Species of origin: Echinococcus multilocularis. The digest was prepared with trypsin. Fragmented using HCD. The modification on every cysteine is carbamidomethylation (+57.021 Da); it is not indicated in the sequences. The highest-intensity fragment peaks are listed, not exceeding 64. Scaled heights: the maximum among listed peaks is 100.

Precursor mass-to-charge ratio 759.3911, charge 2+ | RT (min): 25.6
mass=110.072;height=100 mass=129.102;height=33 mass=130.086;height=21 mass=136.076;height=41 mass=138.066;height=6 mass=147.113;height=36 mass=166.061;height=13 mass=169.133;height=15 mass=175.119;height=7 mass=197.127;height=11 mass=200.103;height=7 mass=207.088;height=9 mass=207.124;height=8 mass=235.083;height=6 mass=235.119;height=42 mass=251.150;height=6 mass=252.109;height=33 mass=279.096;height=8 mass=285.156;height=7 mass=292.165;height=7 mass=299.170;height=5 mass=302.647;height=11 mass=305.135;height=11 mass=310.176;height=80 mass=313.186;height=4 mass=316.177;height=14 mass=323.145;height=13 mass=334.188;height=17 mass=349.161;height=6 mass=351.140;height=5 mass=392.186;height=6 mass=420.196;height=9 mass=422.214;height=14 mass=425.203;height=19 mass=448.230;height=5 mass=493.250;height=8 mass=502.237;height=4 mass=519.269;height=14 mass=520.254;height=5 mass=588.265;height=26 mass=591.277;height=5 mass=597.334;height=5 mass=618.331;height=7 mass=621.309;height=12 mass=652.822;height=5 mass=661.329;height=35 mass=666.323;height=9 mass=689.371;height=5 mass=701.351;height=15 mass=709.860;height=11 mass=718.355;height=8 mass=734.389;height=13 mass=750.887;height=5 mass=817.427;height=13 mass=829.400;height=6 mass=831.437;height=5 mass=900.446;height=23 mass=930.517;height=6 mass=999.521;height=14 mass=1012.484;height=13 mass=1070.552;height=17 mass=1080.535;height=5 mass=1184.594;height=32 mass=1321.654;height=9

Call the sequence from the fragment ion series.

The precursor's neutral mass is 1516.768 Da, given m/z 759.3911 and charge 2+.

The y series goes from the C-terminus, and its starting value is water plus a proton (19.018):
y1 147.113: +128.095 = K
y2 310.176: +163.063 = Y
y3 425.203: +115.027 = D
y4 588.265: +163.062 = Y
y5 701.351: +113.086 = L/I
y6 829.400: +128.049 = Q
y7 900.446: +71.046 = A
y8 999.521: +99.075 = V
y9 1070.552: +71.031 = A
y10 1184.594: +114.042 = N
y11 1321.654: +137.060 = H
MH+ minus the last y ion: 196.12 = a gap that could be P + V

The b ions, taken from the N-terminus, build up from a proton (1.007):
b2 197.127: +196.120 = a gap that could be P + V
b3 334.188: +137.061 = H
b4 448.230: +114.042 = N
b5 519.269: +71.039 = A
b6 618.331: +99.062 = V
b7 689.371: +71.040 = A
b8 817.427: +128.056 = Q
b9 930.517: +113.090 = L/I

Combined: [196.120 Da]HNAVAQLYDYK. These steps give only the mass of each gap. L = Leu or Ile.

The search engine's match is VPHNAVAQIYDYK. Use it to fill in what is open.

VP weighs 196.121, for the gap of 196.120.
The peptide's calculated mass is 1516.767 Da.

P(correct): 0.99
Peak assignments: [(110.072, "imm H"), (129.102, "y1-H2O+"), (130.086, "y1-NH3+"), (136.076, "imm Y"), (147.113, "y1+"), (169.133, "a2+"), (197.127, "b2+"), (200.103, "internal-AQ"), (207.124, "internal-PH-CO"), (235.119, "internal-PH"), (252.109, "internal-HN"), (279.096, "internal-YD"), (285.156, "internal-NAV"), (292.165, "y2-H2O+"), (299.170, "internal-VAQ"), (310.176, "y2+"), (313.186, "internal-AQI"), (316.177, "b3-H2O+"), (323.145, "internal-HNA"), (334.188, "b3+"), (349.161, "internal-PHN"), (420.196, "internal-PHNA"), (422.214, "internal-HNAV"), (425.203, "y3+"), (448.230, "b4+"), (502.237, "b5-NH3+"), (519.269, "b5+"), (588.265, "y4+"), (618.331, "b6+"), (652.822, "y11-NH3++"), (661.329, "y11++"), (689.371, "b7+"), (701.351, "y5+"), (709.860, "y12++"), (817.427, "b8+"), (829.400, "y6+"), (900.446, "y7+"), (930.517, "b9+"), (999.521, "y8+"), (1070.552, "y9+"), (1184.594, "y10+"), (1321.654, "y11+")]